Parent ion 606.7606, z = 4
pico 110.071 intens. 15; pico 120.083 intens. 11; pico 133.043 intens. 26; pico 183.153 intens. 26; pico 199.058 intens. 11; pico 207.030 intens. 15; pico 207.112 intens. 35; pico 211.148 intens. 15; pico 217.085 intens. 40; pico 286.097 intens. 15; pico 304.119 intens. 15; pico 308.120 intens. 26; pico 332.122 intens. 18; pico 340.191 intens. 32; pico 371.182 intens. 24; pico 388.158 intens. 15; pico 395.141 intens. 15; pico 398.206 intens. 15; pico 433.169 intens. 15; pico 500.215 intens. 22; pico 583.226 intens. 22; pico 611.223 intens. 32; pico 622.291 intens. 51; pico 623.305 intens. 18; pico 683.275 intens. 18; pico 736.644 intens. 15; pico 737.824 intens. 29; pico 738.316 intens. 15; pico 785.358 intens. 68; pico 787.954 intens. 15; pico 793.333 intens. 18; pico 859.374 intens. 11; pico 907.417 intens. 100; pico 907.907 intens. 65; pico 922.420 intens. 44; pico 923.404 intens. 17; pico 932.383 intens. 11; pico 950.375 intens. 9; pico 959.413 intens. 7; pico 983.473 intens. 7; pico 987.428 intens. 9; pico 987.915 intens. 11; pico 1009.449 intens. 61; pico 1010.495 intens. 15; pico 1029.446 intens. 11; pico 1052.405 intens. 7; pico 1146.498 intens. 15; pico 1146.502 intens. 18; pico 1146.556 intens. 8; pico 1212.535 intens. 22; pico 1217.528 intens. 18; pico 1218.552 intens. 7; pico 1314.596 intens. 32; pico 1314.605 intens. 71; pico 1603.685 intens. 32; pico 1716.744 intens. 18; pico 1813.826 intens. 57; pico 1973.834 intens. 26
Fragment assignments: 622.291 [y5+], 785.358 [y6+], 922.420 [y7+], 1009.449 [y8+], 1146.502 [y9+], 1217.528 [y10+], 1314.605 [y11+], 737.824 [y12++], 217.085 [b2+], 304.119 [b3+], 611.223 [b5+], 793.333 [y13-NH3++], 433.169 [b4-H2O+], 932.383 [b8-NH3+], 395.141 [int SFC(+57.02)], 110.071 [imm(H)], 120.083 [imm(F)], 133.043 [imm(C(cam))]
Best hit: TDSFC(+57.02)PLQC(+57.02)PAHSHYSVC(+57.02)TR as its M+1 isotope
Posterior probability: 90%
Intensity explained: 39%
Stretches of unproven order: T1-D2, F4-C5, P6-Q8, S16-R20

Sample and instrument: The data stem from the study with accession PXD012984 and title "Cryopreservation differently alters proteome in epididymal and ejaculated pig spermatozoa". Source species: Sus scrofa domesticus. Experimental condition: material: spermatozoa. The enzyme used for digestion was trypsin. Data acquired on TripleTOF 5600.